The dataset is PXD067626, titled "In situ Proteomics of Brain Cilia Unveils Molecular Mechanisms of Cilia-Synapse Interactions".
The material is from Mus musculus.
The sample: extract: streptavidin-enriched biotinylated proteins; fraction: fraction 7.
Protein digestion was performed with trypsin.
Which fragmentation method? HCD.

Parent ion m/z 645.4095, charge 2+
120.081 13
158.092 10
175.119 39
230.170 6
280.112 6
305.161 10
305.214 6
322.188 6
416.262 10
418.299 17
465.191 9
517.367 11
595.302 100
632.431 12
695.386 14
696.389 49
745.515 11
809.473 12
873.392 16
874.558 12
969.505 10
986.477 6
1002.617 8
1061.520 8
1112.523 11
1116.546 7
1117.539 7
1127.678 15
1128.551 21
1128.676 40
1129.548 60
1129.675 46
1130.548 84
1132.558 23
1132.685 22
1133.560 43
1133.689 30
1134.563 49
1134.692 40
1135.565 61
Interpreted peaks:
175.119 y1 +R
416.262 y3 +QL
632.431 b3 +[+304.2071]-TII
745.515 b4 +L
874.558 b5 +E
1002.617 b6 +Q
158.092 y1-NH3
305.214 intact tag
Matches:
  [+304.2071]-TIILEQLR - fairly high, 90%
Formula: C52[13C]7H105N13[15N]2O16 | Calculated monoisotopic mass: 1288.8039 Da | Precursor error: +0.4 ppm | Bonds covered: 5 of 7 | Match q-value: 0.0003 | Protein match: Gamma-aminobutyric acid type B receptor subunit 2 (Gabbr2, Q80T41) | Residues: 467-474 | Organism: Mus musculus | Neutral mass: 1288.804 Da